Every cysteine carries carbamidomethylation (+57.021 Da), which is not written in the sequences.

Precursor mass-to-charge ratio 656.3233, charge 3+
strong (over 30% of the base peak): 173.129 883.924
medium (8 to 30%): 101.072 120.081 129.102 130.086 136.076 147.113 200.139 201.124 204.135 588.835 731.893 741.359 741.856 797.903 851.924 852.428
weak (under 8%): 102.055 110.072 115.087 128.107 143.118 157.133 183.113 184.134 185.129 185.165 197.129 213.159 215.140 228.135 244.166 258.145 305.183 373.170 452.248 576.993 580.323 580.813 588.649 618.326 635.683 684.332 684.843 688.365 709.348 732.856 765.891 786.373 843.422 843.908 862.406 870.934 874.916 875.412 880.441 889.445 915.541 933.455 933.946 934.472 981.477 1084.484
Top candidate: TVGDINTERPGM[Oxidation]LDFTGK
Certainty: 0.99
Formula: C83H135N23O30S
Monoisotopic mass: 1965.9466 Da
Explained intensity: 72%
Source protein: Acyl-CoA-binding protein (DBI, P07108)
Fragment assignments:
- imm E, 102.055
- imm F, 120.081
- y1-H2O, 129.102
- y1-NH3, 130.086
- y1, 147.113
- a2, 173.129
- b2-H2O, 183.113
- IN-CO internal, 200.139
- b2, 201.124
- y2, 204.135
- IN internal, 228.135
- b3, 258.145
- y3, 305.183
- b4, 373.170
- y4, 452.248
- y12++, 684.332
- y13-NH3++, 732.856
- y13++, 741.359
- y13++ M+1, 741.856
- y14++, 797.903
- y16-CH4SO++, 851.924
- y16-CH4SO++ M+1, 852.428
- y16-H2O++, 874.916
- y16-NH3++, 875.412
- y16++, 883.924
- y17++, 933.455
- y9, 981.477

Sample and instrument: The biological source of the sample is Homo sapiens. The experiment used HCD for fragmentation.